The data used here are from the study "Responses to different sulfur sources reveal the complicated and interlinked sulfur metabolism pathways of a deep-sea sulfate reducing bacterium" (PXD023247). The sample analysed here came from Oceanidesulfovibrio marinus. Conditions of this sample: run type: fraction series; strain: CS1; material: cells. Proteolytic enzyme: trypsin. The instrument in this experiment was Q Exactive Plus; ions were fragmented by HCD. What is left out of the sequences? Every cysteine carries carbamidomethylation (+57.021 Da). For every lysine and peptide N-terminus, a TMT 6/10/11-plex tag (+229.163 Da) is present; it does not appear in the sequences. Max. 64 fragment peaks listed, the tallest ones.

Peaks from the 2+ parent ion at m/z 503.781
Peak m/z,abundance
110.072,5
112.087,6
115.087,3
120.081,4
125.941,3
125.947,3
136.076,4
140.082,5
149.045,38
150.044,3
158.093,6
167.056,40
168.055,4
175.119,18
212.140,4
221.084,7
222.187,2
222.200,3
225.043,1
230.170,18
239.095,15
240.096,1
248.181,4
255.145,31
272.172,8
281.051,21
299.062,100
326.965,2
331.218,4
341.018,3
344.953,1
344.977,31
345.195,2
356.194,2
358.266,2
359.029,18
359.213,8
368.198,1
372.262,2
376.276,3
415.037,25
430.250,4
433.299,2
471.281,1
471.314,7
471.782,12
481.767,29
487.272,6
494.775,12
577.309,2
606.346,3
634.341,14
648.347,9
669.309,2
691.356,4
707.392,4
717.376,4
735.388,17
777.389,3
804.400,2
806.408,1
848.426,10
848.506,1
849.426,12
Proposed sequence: EAGFTPR
Reliability: 0.99
Lower-ranked matches: none in contention
Modified residues: only the fixed ones
Molecular formula: C42[13C]4H72N11[15N]O13
Theoretical neutral mass: 1005.5446 Da
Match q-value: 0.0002
Source protein: Cyclic dehypoxanthine futalosine synthase (mqnC, A0ABX6NMS6)
Interpreted peaks: 255.145 = y_2-NH3; 175.119 = y_1; 230.170 = whole tag; 735.388 = b_5; 634.341 = b_4; 494.775 = prec-H2O^2; 648.347 = y_6; 272.172 = y_2; 359.213 = b_1; 112.087 = immonium R-NH3; 487.272 = b_3; 158.093 = y_1-NH3; 717.376 = b_5-H2O; 120.081 = immonium F; 430.250 = b_2; 331.218 = a_1; 707.392 = a_5; 606.346 = a_4; 577.309 = y_5; 356.194 = y_3-NH3